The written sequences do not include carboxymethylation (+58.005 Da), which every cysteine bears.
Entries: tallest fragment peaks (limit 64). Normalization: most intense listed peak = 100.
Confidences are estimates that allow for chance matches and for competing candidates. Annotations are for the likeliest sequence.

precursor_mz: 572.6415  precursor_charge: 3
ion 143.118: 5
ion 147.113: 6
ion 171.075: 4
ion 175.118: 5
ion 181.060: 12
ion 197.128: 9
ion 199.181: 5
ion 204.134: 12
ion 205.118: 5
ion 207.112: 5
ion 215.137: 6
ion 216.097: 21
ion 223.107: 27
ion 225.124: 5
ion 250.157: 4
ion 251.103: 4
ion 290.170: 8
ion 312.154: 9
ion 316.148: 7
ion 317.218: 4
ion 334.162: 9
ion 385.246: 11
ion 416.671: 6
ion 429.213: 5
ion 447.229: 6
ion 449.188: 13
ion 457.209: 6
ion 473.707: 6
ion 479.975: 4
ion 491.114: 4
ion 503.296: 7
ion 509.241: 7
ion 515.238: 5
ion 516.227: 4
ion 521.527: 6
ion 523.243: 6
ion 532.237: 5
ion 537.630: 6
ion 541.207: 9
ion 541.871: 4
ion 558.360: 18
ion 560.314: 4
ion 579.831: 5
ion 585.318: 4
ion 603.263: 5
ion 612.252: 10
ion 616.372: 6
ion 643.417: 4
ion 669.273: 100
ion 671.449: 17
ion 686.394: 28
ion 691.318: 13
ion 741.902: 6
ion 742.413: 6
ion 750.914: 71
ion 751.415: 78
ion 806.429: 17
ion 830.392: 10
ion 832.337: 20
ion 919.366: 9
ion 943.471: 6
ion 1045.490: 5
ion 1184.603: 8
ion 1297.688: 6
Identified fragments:
147.11: y1
204.13: y2
317.22: y3
558.36: y6
671.45: y7
579.83: y11^2
686.39: y13^2
750.91: y14^2
216.10: b2
473.71: b8^2
523.24: b9^2
741.90: y14-H2O^2
806.43: y15-NH3^2
751.42: y14^2+i
Peptide call: SQEGRPM[Dioxidation]QVIGALIGK (0.85) or none of these (0.15)
Calculated mass: 1714.9036 Da; Error: -0.5 ppm; Explained intensity: 39%; Bond coverage: 9 of 15; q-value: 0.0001; From protein: COP9 signalosome complex subunit 6 (COPS6, A7TX81); Species: Sus scrofa; Precursor neutral mass: 1714.903 Da

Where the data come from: Taxonomy: Sus scrofa. The sample: material: small intestinal submucosa; treatment: decellularized (commercial). Digestion: trypsin. MS used: Orbitrap Fusion.